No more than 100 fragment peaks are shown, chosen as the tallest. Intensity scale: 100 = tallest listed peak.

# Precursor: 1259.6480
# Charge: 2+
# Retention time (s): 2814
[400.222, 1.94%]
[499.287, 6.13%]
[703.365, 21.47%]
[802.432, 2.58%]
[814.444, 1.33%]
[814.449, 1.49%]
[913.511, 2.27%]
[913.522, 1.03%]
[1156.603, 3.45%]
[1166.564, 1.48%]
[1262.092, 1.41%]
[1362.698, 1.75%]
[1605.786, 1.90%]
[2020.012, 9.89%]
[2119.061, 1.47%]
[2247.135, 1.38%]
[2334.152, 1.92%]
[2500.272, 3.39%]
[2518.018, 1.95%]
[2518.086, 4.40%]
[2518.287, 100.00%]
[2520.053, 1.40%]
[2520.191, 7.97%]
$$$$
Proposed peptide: AISQVPFAVNEPVNSYVPGSSEVK
Estimated confidence: 0.90
Precursor mass error: +2.5 ppm; Share of listed intensity explained: 87%; From protein: L-glutamate gamma-semialdehyde dehydrogenase (pruA, A0A3M7TFQ5); Protein positions: 4-27; Species: Chryseobacterium nematophagum; Order not shown by the fragments: A1-I2, P6-A8, N10-E11, P12-V13, N14-Y16, P18-K24
Ions assigned: {"703.365": "y(7)", "802.432": "y(8)", "1166.564": "y(11)", "1362.698": "y(13)", "1605.786": "y(15)", "2020.012": "y(19)", "2119.061": "y(20)", "2247.135": "y(21)", "2334.152": "y(22)", "400.222": "b(4)", "499.287": "b(5)", "814.444": "b(8)", "913.511": "b(9)", "1156.603": "b(11)", "2518.287": "precursor"}

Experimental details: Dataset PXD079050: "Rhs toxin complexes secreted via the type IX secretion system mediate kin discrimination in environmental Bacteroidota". The sample originates from Chryseobacterium nematophagum. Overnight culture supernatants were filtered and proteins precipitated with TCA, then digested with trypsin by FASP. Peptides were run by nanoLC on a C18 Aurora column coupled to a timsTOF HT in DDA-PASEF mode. The sample: material: culture supernatant (secreted proteins); time: overnight culture; extract: TCA precipitation. The proteins had been digested by trypsin. Which instrument? timsTOF HT.